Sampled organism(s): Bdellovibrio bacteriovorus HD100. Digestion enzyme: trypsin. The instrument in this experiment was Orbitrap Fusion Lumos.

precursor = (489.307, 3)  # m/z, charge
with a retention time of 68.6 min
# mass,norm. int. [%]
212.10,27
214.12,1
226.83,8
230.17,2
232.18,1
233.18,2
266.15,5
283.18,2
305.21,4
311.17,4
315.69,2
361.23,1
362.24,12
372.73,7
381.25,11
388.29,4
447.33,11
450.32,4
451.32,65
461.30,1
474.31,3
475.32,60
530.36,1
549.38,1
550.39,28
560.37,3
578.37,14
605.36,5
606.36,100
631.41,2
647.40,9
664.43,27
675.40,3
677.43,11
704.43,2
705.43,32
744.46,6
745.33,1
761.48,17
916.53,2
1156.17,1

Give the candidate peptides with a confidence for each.
1. (+304.21)-GLMVPNVK(+304.21), 99%

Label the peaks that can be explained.
internal-PN 212.10
internal-NV 214.12
intact tag 305.21
internal-VPN 311.17
b_1 362.24
y_4-NH3++ 372.73
y_4++ 381.25
a_2 447.33
y_1 451.32
b_2 475.32
y_2 550.39
a_3 578.37
b_3 606.36
y_3-NH3 647.40
y_3 664.43
a_4 677.43
b_4 705.43
y_4-NH3 744.46
y_4 761.48
b_6 916.53

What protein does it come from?
Dihydrolipoyllysine-residue succinyltransferase component of 2-oxoglutarate dehydrogenase complex (sucB, Q6MJP1), residues 292 to 299.

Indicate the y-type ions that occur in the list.
y1, y2, y3 and y4.

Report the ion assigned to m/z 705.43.
What appears at m/z 705.43 is b_4, namely the first 4 residues (GLMV), charge 1+.